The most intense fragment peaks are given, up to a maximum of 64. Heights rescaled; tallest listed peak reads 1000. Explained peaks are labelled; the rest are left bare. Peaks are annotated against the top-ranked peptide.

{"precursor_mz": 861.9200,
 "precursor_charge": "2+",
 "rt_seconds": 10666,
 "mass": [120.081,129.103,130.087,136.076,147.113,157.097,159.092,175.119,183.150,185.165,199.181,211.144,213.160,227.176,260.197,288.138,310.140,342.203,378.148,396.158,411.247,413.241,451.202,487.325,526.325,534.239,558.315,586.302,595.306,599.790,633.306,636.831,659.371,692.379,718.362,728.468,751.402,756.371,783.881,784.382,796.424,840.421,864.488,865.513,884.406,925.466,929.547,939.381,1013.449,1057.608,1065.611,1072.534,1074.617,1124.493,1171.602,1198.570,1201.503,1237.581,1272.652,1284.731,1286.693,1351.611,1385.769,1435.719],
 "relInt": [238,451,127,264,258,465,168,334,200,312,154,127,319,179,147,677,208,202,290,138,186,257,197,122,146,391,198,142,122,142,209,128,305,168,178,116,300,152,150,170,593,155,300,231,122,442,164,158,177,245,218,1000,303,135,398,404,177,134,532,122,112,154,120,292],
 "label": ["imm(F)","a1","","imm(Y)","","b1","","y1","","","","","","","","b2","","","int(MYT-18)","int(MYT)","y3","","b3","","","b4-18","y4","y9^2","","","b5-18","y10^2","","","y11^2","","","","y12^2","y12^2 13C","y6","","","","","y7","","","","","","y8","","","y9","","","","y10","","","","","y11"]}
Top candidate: [Carbamyl]-IMYTVFEHTFHVR (99%)
Modifications: carbamylation on the N-terminus
Molecular formula: C80H115N21O20S
Mass error: -5.4 ppm
Cleavages seen: 10 of 12
From protein: Glycine--tRNA ligase (GARS1, P41250)
Position in protein: 584-596
Species: Homo sapiens
Neutral mass: 1721.825 Da

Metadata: Species sampled: Homo sapiens. Conditions of this sample: run type: fraction series; strain: HEK293; material: cells; dose: 250 µg peptide; fraction: 05. Proteins were subjected to digestion with trypsin. Ions fragmented via HCD.